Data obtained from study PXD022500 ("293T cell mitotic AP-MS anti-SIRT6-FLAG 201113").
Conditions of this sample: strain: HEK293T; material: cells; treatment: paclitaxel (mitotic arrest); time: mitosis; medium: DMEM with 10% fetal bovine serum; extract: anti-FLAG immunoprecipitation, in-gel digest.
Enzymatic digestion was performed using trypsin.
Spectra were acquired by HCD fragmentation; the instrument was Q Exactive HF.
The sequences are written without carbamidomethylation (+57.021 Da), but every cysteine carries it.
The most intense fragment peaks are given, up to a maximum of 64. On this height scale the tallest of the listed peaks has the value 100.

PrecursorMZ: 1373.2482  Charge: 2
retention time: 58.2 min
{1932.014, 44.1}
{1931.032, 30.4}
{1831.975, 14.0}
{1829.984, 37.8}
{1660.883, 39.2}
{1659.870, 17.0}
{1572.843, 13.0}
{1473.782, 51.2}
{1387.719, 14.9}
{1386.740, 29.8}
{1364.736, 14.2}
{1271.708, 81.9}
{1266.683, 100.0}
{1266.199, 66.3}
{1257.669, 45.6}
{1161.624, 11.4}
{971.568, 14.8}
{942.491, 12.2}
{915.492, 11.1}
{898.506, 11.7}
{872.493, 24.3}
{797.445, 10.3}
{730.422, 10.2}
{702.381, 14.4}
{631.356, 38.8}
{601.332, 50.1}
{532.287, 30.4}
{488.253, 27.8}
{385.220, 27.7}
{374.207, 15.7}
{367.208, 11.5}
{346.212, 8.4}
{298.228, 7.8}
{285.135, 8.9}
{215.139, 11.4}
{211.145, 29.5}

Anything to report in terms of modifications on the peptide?
Yes, it is modified: deamidation on N14.

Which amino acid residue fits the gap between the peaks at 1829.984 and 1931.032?
Observed 101.048, residue mass 101.048, matched to threonine (T).

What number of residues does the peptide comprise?
Its length is 25 residues.

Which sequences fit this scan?
TIPLYNLTGLSVSN[Deamidated]GKDQLVVFHTK - 99%

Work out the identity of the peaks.
385.220 y3, 532.287 y4, 631.356 y5, 730.422 y6, 971.568 y8, 1271.708 y11, 1386.740 y12, 1473.782 y13, 1572.843 y14, 1829.984 y17, 915.492 y17^2+, 1931.032 y18, 1266.199 y23^2+, 215.139 b2, 702.381 b6, 1659.870 b16, 367.208 y3-H2O, 1257.669 y23-NH3^2+, 797.445 b7-H2O, 898.506 b8-H2O, 1364.736 precursor-NH3^2+, 211.145 internal-IP, 285.135 internal-FH, 346.212 internal-VVF, 374.207 internal-PLY, 488.253 internal-PLYN, 601.332 internal-PLYNL

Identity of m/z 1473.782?
That's y13 at m/z 1473.782, in other words the last 13 residues (SNGKDQLVVFHTK), charge 1+.

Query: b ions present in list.
b2, b6 and b16.